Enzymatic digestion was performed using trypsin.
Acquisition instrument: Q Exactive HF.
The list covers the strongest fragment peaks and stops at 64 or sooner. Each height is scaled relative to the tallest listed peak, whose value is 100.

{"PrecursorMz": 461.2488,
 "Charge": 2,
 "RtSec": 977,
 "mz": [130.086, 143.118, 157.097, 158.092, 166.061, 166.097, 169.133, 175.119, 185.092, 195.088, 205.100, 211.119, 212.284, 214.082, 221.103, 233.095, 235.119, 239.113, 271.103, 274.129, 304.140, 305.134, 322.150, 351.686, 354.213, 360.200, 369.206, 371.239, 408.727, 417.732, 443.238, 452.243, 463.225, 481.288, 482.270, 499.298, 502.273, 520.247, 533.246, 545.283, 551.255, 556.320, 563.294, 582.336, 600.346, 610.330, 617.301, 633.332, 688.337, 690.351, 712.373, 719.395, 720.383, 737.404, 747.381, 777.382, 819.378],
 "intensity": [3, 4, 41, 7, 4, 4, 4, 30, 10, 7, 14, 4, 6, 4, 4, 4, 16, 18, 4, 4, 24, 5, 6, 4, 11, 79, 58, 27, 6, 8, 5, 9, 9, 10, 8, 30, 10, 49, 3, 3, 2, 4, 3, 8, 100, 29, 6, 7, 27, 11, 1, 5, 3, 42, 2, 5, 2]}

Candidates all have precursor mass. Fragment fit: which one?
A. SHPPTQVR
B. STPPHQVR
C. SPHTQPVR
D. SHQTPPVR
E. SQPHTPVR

Choice C (SPHTQPVR).

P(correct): 99%
Matched peaks:
- y1, 175.12
- y3, 371.24
- y4, 499.30
- y5, 600.35
- y6, 737.40
- y6^2, 369.21
- y7^2, 417.73
- b2, 185.09
- b3, 322.15
- b5, 551.26
- b7, 747.38
- y1-NH3, 158.09
- y3-NH3, 354.21
- y4-H2O, 481.29
- y4-NH3, 482.27
- y5-H2O, 582.34
- y6-H2O, 719.40
- y6-NH3, 720.38
- y6-H2O^2, 360.20
- y7-H2O^2, 408.73
- b3-H2O, 304.14
- b5-H2O, 533.25
- a2, 157.10
- p-H2O^2, 452.24
- internal HT-CO, 211.12
- internal HT-H2O, 221.10
- internal PH, 235.12
- internal HT, 239.11